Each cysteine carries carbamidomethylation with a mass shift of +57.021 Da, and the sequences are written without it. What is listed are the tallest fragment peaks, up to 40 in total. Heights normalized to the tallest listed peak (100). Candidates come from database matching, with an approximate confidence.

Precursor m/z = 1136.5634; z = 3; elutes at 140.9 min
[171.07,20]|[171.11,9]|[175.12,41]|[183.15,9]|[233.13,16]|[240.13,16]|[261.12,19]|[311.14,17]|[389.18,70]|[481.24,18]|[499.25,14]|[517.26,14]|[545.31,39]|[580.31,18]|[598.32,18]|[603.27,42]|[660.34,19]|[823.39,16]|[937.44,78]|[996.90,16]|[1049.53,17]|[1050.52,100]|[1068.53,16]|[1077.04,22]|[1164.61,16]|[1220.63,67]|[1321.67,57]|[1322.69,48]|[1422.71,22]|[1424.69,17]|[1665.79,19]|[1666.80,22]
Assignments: y1 at 175.12, y4 at 545.31, y5 at 660.34, y6 at 823.39, y7 at 937.44, y8 at 1050.52, y10 at 1220.63, y11 at 1321.67, y12 at 1422.71, y14 at 1665.79, y18²⁺ at 1077.04, b2 at 171.11, b6 at 517.26, y18-NH3²⁺ at 1068.53, b3-H2O at 240.13, b6-H2O at 499.25, b7-H2O at 598.32, int. PY-CO at 233.13, int. PY at 261.12, int. YF at 311.14, int. PYQ at 389.18, int. PYQVD at 603.27, y14 iso1 at 1666.80
Peptide: AVSATSVYFESLPYQVDQTTGIINYDQLER
Conf.: strong
PTMs: none | Formula: C152H231N37O52 | Mass error: +3.4 ppm | Matched intensity: 81% | Bond coverage: 13 of 29 | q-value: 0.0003 | Protein match: Serine hydroxymethyltransferase (THAPSDRAFT_26031, B8CCS6) | Location: 163-192

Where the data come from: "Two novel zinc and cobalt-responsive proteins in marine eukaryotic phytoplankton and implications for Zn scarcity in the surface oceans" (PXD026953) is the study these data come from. The study asks how marine diatoms respond at the proteome level to scarce zinc and cobalt, and identifies two Zn/Co responsive proteins (ZCRP-A and ZCRP-B). In this dataset, Thalassiosira pseudonana cultures grown with added zinc (no cobalt) or with a range of added cobalt (no zinc) were analysed by label-free global proteomics. Recorded for this sample: organism: Thalassiosira pseudonana; strain: CCMP1335; material: whole cells; treatment: cobalt added (no zinc); time: log phase; medium: EDTA-buffered trace metal seawater medium. Digested with trypsin. Acquisition instrument: Q Exactive.